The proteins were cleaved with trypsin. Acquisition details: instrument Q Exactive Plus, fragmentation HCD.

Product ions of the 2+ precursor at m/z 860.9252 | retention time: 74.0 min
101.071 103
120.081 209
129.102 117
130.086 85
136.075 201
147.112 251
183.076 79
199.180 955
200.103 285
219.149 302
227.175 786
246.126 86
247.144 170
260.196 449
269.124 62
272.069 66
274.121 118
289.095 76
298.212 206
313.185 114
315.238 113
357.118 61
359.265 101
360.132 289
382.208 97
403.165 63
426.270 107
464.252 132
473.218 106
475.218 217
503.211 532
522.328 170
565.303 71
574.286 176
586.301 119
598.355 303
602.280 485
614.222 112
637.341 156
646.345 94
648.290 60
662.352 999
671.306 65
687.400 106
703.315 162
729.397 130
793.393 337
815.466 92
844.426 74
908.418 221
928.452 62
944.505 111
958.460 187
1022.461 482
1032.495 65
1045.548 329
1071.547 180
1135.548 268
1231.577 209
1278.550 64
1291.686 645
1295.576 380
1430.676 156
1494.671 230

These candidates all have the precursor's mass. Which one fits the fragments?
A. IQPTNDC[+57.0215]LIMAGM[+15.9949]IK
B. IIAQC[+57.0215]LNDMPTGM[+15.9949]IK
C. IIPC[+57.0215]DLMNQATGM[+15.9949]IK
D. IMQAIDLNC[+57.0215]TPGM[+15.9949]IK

IIAQC[+57.0215]LNDMPTGM[+15.9949]IK (B). Matched b and y ion counts: 3 for A, 17 for B, 6 for C and 4 for D.

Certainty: 99%
Explained peaks:
147.112 y1
260.196 y2
464.252 y4
565.303 y5
662.352 y6
793.393 y7
908.418 y8
1022.461 y9
1135.548 y10
1295.576 y11
648.290 y11^2
1494.671 y13
227.175 b2
298.212 b3
426.270 b4
586.301 b5
928.452 b8
129.102 y1-H2O
130.086 y1-NH3
598.355 y6-CH4SO
729.397 y7-CH4SO
844.426 y8-CH4SO
958.460 y9-CH4SO
1071.547 y10-CH4SO
1231.577 y11-CH4SO
1278.550 y11-NH3
703.315 y12-H2O^2
1430.676 y13-CH4SO
199.180 a2
200.103 int AQ
246.126 int C[+57.0215]L-CO
274.121 int C[+57.0215]L
289.095 int QC[+57.0215]
313.185 int IAQ
360.132 int AQC[+57.0215]
403.165 int PTGM[+15.9949]
473.218 int IAQC[+57.0215]
101.071 Imm-Q